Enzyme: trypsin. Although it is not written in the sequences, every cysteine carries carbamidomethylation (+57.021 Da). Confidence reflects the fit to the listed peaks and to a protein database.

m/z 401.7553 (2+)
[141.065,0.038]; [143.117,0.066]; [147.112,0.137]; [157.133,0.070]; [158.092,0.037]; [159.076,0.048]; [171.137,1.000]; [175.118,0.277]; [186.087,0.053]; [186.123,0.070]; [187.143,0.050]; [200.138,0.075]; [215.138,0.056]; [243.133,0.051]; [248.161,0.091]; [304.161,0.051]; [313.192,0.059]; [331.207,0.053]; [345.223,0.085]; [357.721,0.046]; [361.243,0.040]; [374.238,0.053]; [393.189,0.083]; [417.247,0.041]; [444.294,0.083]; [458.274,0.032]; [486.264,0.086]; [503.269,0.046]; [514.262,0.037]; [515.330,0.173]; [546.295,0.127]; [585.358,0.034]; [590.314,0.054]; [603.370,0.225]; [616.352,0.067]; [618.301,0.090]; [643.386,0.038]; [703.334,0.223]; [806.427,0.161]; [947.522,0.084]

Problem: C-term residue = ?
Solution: K, that is, lysine.

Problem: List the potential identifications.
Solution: AKEILTK [probable]

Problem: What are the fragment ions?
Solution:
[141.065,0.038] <unknown>; [143.117,0.066] <unknown>; [147.112,0.137] <y1>; [157.133,0.070] <unknown>; [158.092,0.037] <unknown>; [159.076,0.048] <unknown>; [171.137,1.000] <unknown>; [175.118,0.277] <unknown>; [186.087,0.053] <unknown>; [186.123,0.070] <unknown>; [187.143,0.050] <unknown>; [200.138,0.075] <b2>; [215.138,0.056] <unknown>; [243.133,0.051] <unknown>; [248.161,0.091] <y2>; [304.161,0.051] <unknown>; [313.192,0.059] <unknown>; [331.207,0.053] <unknown>; [345.223,0.085] <unknown>; [357.721,0.046] <y6-NH3++>; [361.243,0.040] <y3>; [374.238,0.053] <unknown>; [393.189,0.083] <unknown>; [417.247,0.041] <unknown>; [444.294,0.083] <unknown>; [458.274,0.032] <unknown>; [486.264,0.086] <unknown>; [503.269,0.046] <unknown>; [514.262,0.037] <unknown>; [515.330,0.173] <unknown>; [546.295,0.127] <unknown>; [585.358,0.034] <y5-H2O>; [590.314,0.054] <unknown>; [603.370,0.225] <y5>; [616.352,0.067] <unknown>; [618.301,0.090] <unknown>; [643.386,0.038] <unknown>; [703.334,0.223] <unknown>; [806.427,0.161] <unknown>; [947.522,0.084] <unknown>